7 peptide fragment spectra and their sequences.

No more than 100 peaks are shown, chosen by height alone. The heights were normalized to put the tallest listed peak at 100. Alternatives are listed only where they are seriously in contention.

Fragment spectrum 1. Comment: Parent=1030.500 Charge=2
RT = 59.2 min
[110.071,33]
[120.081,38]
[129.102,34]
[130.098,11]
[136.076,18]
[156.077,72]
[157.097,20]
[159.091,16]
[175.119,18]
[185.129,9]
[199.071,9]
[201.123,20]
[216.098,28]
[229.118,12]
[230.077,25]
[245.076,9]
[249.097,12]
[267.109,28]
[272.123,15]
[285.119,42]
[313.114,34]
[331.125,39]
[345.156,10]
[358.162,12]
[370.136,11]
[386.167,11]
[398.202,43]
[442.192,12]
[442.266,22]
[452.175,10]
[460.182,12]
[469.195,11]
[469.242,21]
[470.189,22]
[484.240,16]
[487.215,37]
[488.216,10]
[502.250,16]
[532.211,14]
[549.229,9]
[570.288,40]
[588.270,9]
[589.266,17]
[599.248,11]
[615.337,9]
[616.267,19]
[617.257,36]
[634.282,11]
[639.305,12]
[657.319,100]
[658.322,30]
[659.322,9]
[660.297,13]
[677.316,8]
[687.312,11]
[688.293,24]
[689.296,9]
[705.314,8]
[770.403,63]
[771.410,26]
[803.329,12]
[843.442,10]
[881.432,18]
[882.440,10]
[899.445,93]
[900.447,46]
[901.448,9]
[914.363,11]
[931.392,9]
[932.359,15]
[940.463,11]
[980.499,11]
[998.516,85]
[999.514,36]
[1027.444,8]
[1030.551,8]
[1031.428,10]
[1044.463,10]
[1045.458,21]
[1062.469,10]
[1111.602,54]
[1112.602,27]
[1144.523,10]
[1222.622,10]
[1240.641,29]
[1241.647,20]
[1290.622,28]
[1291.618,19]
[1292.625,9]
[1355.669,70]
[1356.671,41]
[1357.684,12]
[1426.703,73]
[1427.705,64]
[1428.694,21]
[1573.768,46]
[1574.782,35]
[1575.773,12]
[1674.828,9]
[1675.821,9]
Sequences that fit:
  GVDNTFADELVELSTALEH, probability 0.99
Fragment matches:
| m/z | ion |
|---|---|
| 110.071 | imm. H |
| 120.081 | imm. F |
| 129.102 | a2 |
| 156.077 | y1 |
| 157.097 | b2 |
| 185.129 | internal AL |
| 201.123 | internal LS |
| 216.098 | internal NT |
| 229.118 | internal VE |
| 230.077 | internal DN |
| 245.076 | internal DE |
| 267.109 | y2-H2O |
| 272.123 | b3 |
| 285.119 | y2 |
| 313.114 | internal DNT-H2O |
| 331.125 | internal DNT |
| 358.162 | internal DEL |
| 386.167 | b4 |
| 398.202 | y3 |
| 469.242 | y4 |
| 470.189 | b5-NH3 |
| 487.215 | b5 |
| 488.216 | b5 isotope |
| 570.288 | y5 |
| 616.267 | b6-H2O |
| 617.257 | b6-NH3 |
| 634.282 | b6 |
| 639.305 | y6-H2O |
| 657.319 | y6 |
| 658.322 | y6 isotope |
| 659.322 | y6 2nd isotope |
| 687.312 | b7-H2O |
| 688.293 | b7-NH3 |
| 689.296 | b7-NH3 isotope |
| 705.314 | b7 |
| 770.403 | y7 |
| 771.410 | y7 isotope |
| 881.432 | y8-H2O |
| 882.440 | y8-H2O isotope |
| 899.445 | y8 |
| 900.447 | y8 isotope |
| 901.448 | y8 2nd isotope |
| 932.359 | b9-NH3 |
| 980.499 | y9-H2O |
| 998.516 | y9 |
| 999.514 | y9 isotope |
| 1044.463 | b10-H2O |
| 1062.469 | b10 |
| 1111.602 | y10 |
| 1112.602 | y10 isotope |
| 1144.523 | b11-NH3 |
| 1222.622 | y11-H2O |
| 1240.641 | y11 |
| 1241.647 | y11 isotope |
| 1355.669 | y12 |
| 1356.671 | y12 isotope |
| 1357.684 | y12 2nd isotope |
| 1426.703 | y13 |
| 1427.705 | y13 isotope |
| 1573.768 | y14 |
| 1574.782 | y14 isotope |
| 1575.773 | y14 2nd isotope |
| 1674.828 | y15 |
| 1675.821 | y15 isotope |

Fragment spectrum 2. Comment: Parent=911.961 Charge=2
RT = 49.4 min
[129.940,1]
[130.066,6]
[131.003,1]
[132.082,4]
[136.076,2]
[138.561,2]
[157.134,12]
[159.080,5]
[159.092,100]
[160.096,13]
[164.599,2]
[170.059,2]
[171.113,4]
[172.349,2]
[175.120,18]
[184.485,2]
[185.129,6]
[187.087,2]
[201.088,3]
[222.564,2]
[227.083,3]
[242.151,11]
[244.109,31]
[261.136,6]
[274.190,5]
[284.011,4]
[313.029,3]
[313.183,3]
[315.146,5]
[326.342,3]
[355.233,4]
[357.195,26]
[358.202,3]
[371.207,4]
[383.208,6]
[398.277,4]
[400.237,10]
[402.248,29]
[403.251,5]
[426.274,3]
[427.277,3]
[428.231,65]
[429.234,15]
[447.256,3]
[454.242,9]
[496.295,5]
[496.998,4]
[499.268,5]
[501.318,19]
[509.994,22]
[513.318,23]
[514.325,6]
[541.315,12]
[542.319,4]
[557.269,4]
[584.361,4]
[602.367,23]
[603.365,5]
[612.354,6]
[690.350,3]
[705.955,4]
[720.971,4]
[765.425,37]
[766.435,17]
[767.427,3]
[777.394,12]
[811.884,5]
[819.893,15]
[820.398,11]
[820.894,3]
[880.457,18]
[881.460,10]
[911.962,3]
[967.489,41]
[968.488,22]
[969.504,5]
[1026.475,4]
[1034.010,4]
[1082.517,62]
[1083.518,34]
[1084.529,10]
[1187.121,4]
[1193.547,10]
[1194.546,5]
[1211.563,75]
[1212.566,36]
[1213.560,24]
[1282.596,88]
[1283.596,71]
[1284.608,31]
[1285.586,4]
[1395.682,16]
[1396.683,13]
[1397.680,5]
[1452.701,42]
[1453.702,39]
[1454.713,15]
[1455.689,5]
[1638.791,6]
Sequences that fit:
  ALWGLAEDSDYTVQVR, probability 0.99
Fragment matches:
| m/z | ion |
|---|---|
| 136.076 | imm. Y |
| 157.134 | a2 |
| 159.092 | imm. W |
| 160.096 | imm. W isotope |
| 171.113 | internal GL |
| 175.120 | y1 |
| 185.129 | b2 |
| 201.088 | internal AE |
| 242.151 | internal GLA |
| 244.109 | internal WG |
| 274.190 | y2 |
| 357.195 | internal LWG |
| 358.202 | internal LWG isotope |
| 371.207 | b3 |
| 400.237 | a4 |
| 402.248 | y3 |
| 403.251 | y3 isotope |
| 428.231 | b4 |
| 429.234 | b4 isotope |
| 501.318 | y4 |
| 513.318 | a5 |
| 514.325 | a5 isotope |
| 541.315 | b5 |
| 542.319 | b5 isotope |
| 584.361 | a6 |
| 602.367 | y5 |
| 603.365 | y5 isotope |
| 612.354 | b6 |
| 765.425 | y6 |
| 766.435 | y6 isotope |
| 819.893 | y14 2+ |
| 820.398 | y14 2+ isotope |
| 820.894 | y14 2+ 2nd isotope |
| 880.457 | y7 |
| 881.460 | y7 isotope |
| 911.962 | p 2+ |
| 967.489 | y8 |
| 968.488 | y8 isotope |
| 1082.517 | y9 |
| 1083.518 | y9 isotope |
| 1084.529 | y9 2nd isotope |
| 1193.547 | y10-H2O |
| 1194.546 | y10-H2O isotope |
| 1211.563 | y10 |
| 1212.566 | y10 isotope |
| 1213.560 | y10 2nd isotope |
| 1282.596 | y11 |
| 1283.596 | y11 isotope |
| 1284.608 | y11 2nd isotope |
| 1395.682 | y12 |
| 1396.683 | y12 isotope |
| 1397.680 | y12 2nd isotope |
| 1452.701 | y13 |
| 1453.702 | y13 isotope |
| 1454.713 | y13 2nd isotope |
| 1638.791 | y14 |

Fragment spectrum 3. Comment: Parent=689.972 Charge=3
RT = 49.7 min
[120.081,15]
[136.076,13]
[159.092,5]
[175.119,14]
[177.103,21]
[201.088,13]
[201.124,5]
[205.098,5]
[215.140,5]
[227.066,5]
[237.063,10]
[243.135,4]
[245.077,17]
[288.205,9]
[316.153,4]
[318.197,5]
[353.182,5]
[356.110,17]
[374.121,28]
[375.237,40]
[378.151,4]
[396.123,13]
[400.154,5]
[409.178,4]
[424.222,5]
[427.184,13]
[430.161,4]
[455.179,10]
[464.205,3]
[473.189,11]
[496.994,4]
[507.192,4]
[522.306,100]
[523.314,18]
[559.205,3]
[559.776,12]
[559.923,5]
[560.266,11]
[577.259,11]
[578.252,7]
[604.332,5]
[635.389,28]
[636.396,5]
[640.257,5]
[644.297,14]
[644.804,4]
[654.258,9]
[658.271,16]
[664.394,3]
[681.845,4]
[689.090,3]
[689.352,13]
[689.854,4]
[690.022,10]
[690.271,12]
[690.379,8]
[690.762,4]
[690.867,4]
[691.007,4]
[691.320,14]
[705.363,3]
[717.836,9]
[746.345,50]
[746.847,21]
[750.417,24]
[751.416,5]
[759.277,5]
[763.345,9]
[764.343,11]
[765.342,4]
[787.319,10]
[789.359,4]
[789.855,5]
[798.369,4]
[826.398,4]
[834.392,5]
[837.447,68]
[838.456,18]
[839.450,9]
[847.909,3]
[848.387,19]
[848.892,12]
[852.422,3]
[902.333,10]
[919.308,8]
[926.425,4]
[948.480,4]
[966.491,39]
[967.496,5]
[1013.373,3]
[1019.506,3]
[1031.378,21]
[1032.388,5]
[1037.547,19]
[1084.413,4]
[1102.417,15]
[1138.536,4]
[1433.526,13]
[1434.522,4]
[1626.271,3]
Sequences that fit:
  EDEVGQEDEAESDIFSIR, probability 0.99
Fragment matches:
| m/z | ion |
|---|---|
| 120.081 | imm. F |
| 175.119 | y1 |
| 201.088 | internal EA |
| 201.124 | internal SI |
| 227.066 | b2-H2O |
| 245.077 | b2 |
| 288.205 | y2 |
| 316.153 | internal SDI |
| 318.197 | y5 2+ |
| 356.110 | b3-H2O |
| 374.121 | b3 |
| 375.237 | y3 |
| 430.161 | internal GQED |
| 455.179 | b4-H2O |
| 473.189 | b4 |
| 522.306 | y4 |
| 523.314 | y4 isotope |
| 635.389 | y5 |
| 636.396 | y5 isotope |
| 640.257 | b6-H2O |
| 658.271 | b6 |
| 750.417 | y6 |
| 751.416 | y6 isotope |
| 787.319 | b7 |
| 789.359 | y14-H2O 2+ |
| 789.855 | y14-NH3 2+ |
| 798.369 | y14 2+ |
| 837.447 | y7 |
| 838.456 | y7 isotope |
| 847.909 | y15 2+ |
| 902.333 | b8 |
| 948.480 | y8-H2O |
| 966.491 | y8 |
| 967.496 | y8 isotope |
| 1013.373 | b9-H2O |
| 1019.506 | y9-H2O |
| 1031.378 | b9 |
| 1032.388 | b9 isotope |
| 1084.413 | b10-H2O |
| 1102.417 | b10 |
| 1433.526 | b13 |
| 1434.522 | b13 isotope |

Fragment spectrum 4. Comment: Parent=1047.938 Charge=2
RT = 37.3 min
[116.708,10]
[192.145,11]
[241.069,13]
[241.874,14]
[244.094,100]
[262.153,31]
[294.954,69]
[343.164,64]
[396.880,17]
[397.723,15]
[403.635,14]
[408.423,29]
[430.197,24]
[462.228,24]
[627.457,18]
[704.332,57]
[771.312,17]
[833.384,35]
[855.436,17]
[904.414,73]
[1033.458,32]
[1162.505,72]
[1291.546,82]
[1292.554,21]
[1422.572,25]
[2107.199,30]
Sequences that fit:
  NEVSENMEEEAENQAESR, probability 0.99
Fragment matches:
| m/z | ion |
|---|---|
| 244.094 | b2 |
| 262.153 | y2 |
| 343.164 | b3 |
| 430.197 | b4 |
| 462.228 | y4 |
| 704.332 | y6 |
| 833.384 | y7 |
| 904.414 | y8 |
| 1033.458 | y9 |
| 1162.505 | y10 |
| 1291.546 | y11 |
| 1292.554 | y11 isotope |
| 1422.572 | y12 |

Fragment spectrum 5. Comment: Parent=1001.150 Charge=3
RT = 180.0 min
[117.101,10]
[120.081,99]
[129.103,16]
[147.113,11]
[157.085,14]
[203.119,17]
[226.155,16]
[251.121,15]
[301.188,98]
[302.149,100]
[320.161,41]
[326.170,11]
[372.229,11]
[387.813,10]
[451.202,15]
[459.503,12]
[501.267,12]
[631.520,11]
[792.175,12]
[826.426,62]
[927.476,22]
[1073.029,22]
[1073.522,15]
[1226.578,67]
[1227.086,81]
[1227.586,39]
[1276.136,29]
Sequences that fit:
  ATFMVGSYGPRPEEYEFLTPVEEAPKG, probability 0.90
Fragment matches:
| m/z | ion |
|---|---|
| 120.081 | imm. F |
| 226.155 | internal PK |
| 301.188 | y3 |
| 302.149 | b3-H2O |
| 320.161 | b3 |
| 326.170 | internal PVE |
| 372.229 | y4 |
| 451.202 | b4 |
| 501.267 | y5 |
| 826.426 | y8 |
| 927.476 | y9 |
| 1073.029 | y19 2+ |
| 1073.522 | y19 2+ isotope |
| 1226.578 | y22 2+ |
| 1227.086 | y22 2+ isotope |
| 1227.586 | y22 2+ 2nd isotope |
| 1276.136 | y23 2+ |

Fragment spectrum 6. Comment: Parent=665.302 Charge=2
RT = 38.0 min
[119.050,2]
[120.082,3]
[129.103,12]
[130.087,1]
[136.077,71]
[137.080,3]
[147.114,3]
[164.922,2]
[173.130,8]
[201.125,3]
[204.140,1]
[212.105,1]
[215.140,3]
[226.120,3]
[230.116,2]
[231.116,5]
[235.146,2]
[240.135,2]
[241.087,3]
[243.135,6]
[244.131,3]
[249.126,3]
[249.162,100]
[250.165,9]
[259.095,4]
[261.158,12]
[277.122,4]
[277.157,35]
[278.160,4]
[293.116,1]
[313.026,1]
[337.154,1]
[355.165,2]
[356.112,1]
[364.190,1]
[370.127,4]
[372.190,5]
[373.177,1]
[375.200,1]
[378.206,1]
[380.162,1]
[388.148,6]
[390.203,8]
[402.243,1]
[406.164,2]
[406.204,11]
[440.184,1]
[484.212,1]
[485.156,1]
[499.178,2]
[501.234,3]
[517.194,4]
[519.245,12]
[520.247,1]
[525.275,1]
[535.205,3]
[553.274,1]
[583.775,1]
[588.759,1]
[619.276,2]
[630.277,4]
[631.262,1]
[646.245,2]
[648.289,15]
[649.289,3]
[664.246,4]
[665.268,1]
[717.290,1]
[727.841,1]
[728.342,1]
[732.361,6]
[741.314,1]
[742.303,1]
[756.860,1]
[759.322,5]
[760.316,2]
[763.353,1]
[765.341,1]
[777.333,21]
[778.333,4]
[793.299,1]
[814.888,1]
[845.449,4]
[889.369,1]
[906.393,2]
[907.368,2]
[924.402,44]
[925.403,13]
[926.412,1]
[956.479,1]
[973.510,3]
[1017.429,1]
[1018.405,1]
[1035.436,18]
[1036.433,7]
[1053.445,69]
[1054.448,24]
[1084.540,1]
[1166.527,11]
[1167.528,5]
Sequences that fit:
  YLEFEEEENK, probability 0.99
Fragment matches:
| m/z | ion |
|---|---|
| 120.082 | imm. F |
| 129.103 | y1-H2O |
| 130.087 | y1-NH3 |
| 136.077 | imm. Y |
| 137.080 | imm. Y isotope |
| 147.114 | y1 |
| 215.140 | internal LE-CO |
| 243.135 | internal LE |
| 244.131 | y2-NH3 |
| 249.126 | internal EF-CO |
| 249.162 | a2 |
| 250.165 | a2 isotope |
| 259.095 | internal EE |
| 261.158 | y2 |
| 277.122 | internal EF |
| 277.157 | b2 |
| 278.160 | b2 isotope |
| 372.190 | y3-H2O |
| 373.177 | y3-NH3 |
| 378.206 | a3 |
| 380.162 | y6-H2O 2+ |
| 390.203 | y3 |
| 406.164 | internal EFE |
| 406.204 | b3 |
| 501.234 | y4-H2O |
| 519.245 | y4 |
| 520.247 | y4 isotope |
| 525.275 | a4 |
| 535.205 | internal EFEE |
| 553.274 | b4 |
| 583.775 | y9 2+ |
| 630.277 | y5-H2O |
| 631.262 | y5-NH3 |
| 648.289 | y5 |
| 649.289 | y5 isotope |
| 759.322 | y6-H2O |
| 777.333 | y6 |
| 778.333 | y6 isotope |
| 906.393 | y7-H2O |
| 907.368 | y7-NH3 |
| 924.402 | y7 |
| 925.403 | y7 isotope |
| 926.412 | y7 2nd isotope |
| 1035.436 | y8-H2O |
| 1036.433 | y8-H2O isotope |
| 1053.445 | y8 |
| 1054.448 | y8 isotope |
| 1166.527 | y9 |
| 1167.528 | y9 isotope |

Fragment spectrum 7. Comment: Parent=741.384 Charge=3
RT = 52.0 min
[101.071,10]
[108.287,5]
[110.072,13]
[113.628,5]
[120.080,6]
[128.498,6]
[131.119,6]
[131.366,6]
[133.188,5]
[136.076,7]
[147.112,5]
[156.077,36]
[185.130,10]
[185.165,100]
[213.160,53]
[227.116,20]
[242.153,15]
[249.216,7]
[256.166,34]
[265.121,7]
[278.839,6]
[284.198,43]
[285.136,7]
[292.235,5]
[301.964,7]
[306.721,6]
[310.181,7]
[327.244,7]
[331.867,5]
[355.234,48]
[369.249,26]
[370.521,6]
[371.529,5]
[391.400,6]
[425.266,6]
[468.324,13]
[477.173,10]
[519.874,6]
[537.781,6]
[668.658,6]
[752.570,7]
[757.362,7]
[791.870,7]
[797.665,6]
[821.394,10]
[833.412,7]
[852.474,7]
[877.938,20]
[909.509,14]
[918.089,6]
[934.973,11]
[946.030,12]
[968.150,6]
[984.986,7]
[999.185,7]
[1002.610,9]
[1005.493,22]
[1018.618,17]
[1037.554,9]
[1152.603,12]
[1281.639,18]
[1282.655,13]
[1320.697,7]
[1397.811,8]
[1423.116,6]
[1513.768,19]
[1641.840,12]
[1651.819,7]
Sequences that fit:
  VIAALLQTMEDQGNQRVQAH, probability 0.90
Fragment matches:
| m/z | ion |
|---|---|
| 101.071 | imm. Q |
| 110.072 | imm. H |
| 156.077 | y1 |
| 185.130 | internal IA |
| 185.165 | a2 |
| 213.160 | b2 |
| 227.116 | y2 |
| 242.153 | internal LQ |
| 256.166 | internal IAA |
| 284.198 | b3 |
| 355.234 | b4 |
| 369.249 | internal IAAL |
| 468.324 | b5 |
| 1005.493 | y18 2+ |

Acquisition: The sample originates from Homo sapiens. Fragmentation by HCD.